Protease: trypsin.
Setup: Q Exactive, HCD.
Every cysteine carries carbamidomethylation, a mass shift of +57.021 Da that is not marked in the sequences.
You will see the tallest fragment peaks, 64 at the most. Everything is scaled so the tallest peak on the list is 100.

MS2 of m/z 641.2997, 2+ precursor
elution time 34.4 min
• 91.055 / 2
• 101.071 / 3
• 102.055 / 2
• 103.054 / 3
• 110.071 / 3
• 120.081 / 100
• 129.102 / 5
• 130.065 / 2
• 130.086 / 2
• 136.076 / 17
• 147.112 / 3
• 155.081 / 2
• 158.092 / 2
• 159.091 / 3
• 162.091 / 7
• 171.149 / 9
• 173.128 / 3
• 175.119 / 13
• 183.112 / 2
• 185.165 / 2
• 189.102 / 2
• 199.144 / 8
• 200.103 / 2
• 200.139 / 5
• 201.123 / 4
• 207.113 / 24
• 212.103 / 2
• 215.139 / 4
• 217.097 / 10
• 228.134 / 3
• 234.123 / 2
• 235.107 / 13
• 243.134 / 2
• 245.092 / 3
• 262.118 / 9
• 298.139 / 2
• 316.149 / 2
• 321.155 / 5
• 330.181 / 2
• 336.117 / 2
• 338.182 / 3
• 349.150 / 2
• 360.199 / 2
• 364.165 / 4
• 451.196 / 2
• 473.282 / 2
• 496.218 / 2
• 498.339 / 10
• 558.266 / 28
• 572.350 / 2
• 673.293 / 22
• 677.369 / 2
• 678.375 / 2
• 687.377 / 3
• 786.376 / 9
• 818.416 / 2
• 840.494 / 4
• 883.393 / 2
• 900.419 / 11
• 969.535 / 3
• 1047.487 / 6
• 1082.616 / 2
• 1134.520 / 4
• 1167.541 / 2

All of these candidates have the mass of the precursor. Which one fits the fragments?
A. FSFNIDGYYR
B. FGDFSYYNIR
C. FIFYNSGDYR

FSFNIDGYYR (A). b and y ions matched in the spectrum: 10 for A, 2 for B and 3 for C.

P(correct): 0.99
Fragment assignments: 120.081 immonium F, 558.266 y4, 207.113 a2, 673.293 y5, 136.076 immonium Y, 175.119 y1, 235.107 b2, 900.419 y7, 217.097 b2-18, 786.376 y6, 262.118 int FN, 1047.487 y8, 321.155 y2-17, 200.139 int NI-28, 364.165 b3-18, 1134.520 y9, 228.134 int NI, 338.182 y2, 883.393 y7-17, 158.092 y1-17, 349.150 int SFN, 234.123 int FN-28, 336.117 int DGY, 496.218 b4